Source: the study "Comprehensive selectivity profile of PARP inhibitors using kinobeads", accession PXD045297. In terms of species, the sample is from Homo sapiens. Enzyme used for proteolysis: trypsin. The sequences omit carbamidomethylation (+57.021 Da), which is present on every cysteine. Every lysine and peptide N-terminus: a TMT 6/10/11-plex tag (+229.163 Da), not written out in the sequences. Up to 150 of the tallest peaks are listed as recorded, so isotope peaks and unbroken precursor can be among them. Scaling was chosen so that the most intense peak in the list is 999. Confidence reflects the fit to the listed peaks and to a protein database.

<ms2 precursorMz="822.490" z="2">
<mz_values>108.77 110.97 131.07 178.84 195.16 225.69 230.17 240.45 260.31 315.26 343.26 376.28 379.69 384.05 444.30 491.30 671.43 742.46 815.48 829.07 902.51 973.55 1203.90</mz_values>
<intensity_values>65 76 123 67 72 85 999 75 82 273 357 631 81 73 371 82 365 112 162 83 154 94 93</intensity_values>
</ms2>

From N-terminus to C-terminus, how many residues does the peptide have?
The peptide is 11 residues long.

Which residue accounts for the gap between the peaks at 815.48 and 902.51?
The two peaks differ by 87.03; this matches serine (S), residue mass 87.03.

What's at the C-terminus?
K = lysine.

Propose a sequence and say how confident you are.
ITVQASPNLDK [high, 99%]

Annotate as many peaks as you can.
230.17,cleaved tag
315.26,a1
343.26,b1
376.28,y1
444.30,b2
491.30,y2
671.43,b4
742.46,b5
815.48,y5
902.51,y6
973.55,y7

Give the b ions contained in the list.
b1, b2, b4 and b5.

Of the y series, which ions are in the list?
y1, y2, y5, y6 and y7.

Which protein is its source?
Mitogen-activated protein kinase kinase kinase 21 (MAP3K21, Q5TCX8), residues 523 to 533.

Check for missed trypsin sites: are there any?
No missed cleavages.